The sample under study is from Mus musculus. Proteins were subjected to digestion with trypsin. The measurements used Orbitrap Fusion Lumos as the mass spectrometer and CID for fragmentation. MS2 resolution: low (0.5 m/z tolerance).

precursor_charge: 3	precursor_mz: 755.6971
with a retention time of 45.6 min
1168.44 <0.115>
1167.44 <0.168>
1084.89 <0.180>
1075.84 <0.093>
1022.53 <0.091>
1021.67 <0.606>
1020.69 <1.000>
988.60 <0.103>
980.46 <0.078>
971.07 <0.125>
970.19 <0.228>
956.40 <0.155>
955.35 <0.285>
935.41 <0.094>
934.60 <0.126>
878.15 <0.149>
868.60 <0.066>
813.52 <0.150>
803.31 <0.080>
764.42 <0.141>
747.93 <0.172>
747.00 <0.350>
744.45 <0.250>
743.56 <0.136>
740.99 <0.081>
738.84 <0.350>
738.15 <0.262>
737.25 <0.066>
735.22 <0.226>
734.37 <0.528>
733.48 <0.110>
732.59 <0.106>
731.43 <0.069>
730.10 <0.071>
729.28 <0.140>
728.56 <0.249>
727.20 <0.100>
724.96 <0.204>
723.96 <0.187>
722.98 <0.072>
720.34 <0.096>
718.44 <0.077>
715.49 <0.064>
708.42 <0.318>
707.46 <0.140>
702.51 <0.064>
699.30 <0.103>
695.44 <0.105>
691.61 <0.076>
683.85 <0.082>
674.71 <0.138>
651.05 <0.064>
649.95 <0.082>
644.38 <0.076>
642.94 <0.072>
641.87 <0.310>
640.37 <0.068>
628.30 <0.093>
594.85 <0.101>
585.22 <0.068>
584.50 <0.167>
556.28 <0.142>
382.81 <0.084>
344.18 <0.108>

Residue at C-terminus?
K (lysine).

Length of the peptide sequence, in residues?
Number of residues: 19.

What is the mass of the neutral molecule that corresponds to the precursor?
By the relation M = (m/z − 1.00728) × 3, M is 2264.069 Da.

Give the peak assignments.
  764.42 y6
  382.81 y6^2+
  980.46 y8 +SE
  813.52 y13^2+
  878.15 y14^2+ +E
  934.60 y15^2+ +L
  970.19 y16^2+ +A
  1020.69 y17^2+ +T
  1084.89 y18^2+ +Q
  640.37 b6
  803.31 b7 +Y
  722.98 y12-H2O^2+

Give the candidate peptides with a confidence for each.
PQTALEYTFSM(ox)SEPQTYKK [0.99]

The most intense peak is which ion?
What appears at m/z 1020.69 is y17^2+, namely the last 17 residues (TALEYTFSMSEPQTYKK), charge 2+.

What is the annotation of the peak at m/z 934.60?
The signal at m/z 934.60 is annotated y15^2+: the last 15 residues (LEYTFSMSEPQTYKK), charge 2+.

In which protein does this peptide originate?
Sodium/potassium-transporting ATPase subunit beta-3 (Atp1b3, P97370), residues 87 to 105.

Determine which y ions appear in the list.
y6, y8, y13, y14, y15, y16, y17 and y18.